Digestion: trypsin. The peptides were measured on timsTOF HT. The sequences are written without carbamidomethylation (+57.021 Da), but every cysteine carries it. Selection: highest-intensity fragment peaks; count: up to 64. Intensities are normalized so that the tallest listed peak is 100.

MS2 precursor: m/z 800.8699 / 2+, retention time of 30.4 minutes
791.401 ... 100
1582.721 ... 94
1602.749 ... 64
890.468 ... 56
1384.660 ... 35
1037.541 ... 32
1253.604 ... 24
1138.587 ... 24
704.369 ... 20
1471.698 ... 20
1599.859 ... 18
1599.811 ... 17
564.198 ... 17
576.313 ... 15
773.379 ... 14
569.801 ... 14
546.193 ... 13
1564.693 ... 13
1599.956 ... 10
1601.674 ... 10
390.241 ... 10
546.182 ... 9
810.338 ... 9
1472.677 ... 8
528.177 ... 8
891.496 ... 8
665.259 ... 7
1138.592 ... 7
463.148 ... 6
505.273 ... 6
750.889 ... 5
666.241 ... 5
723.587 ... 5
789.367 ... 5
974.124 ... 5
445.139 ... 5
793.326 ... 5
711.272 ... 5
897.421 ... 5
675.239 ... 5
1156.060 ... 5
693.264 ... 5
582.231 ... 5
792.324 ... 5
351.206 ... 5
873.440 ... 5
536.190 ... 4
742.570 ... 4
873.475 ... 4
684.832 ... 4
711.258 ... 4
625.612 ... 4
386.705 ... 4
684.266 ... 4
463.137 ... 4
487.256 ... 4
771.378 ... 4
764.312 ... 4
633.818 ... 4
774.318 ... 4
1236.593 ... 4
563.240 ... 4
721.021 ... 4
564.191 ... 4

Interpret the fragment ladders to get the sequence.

Precursor: m/z 800.8699; charge: 2+; neutral mass: 1599.725 Da.

The y series is read from the C-terminus and starts from water plus a proton (19.018):
y(n) 390.241: +371.223 = a gap (residues unknown)
y(n) 505.273: +115.032 = D
y(n) 576.313: +71.040 = A
y(n) 704.369: +128.056 = Q
y(n) 791.401: +87.032 = S
y(n) 890.468: +99.067 = V
y(n) 1037.541: +147.073 = F
y(n) 1138.587: +101.046 = T
y(n) 1253.604: +115.017 = D
y(n) 1384.660: +131.056 = M
y(n) 1471.698: +87.038 = S
The gap from the last y ion to the whole peptide (MH+) is 129.03, which corresponds to a mass that would fit E

Take a proton (1.007) as the start and read the b series from the N-terminus:
b(n) 463.148: +462.141 = a gap (residues unknown)
b(n) 564.198: +101.050 = T
b(n) 711.272: +147.074 = F
b(n) 810.338: +99.066 = V

The steps fix [129.03 Da]SMDTFVSQAD[371.223 Da], where a mass stands for residues that they leave open.

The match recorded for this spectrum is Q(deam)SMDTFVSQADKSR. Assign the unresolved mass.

129.03 Da is Q(deam), whose residues add up to 129.043.
371.223 Da is KSR, whose residues add up to 371.228.
Its calculated mass is 1599.720 Da, and the precursor gives 1599.725.

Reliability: confident
Explained peaks: y3 at 390.241, y4 at 505.273, y5 at 576.313, y6 at 704.369, y7 at 791.401, y8 at 890.468, y9 at 1037.541, y10 at 1138.587, y10²⁺ at 569.801, y11 at 1253.604, y12 at 1384.660, y13 at 1471.698, b4 at 463.148, b5 at 564.198, b6 at 711.272, b7 at 810.338, y4-H2O at 487.256, y7-H2O at 773.379, y8-NH3 at 873.440, y11-NH3 at 1236.593, b4-H2O at 445.139, b5-H2O at 546.182, b6-H2O at 693.264, b7-H2O at 792.324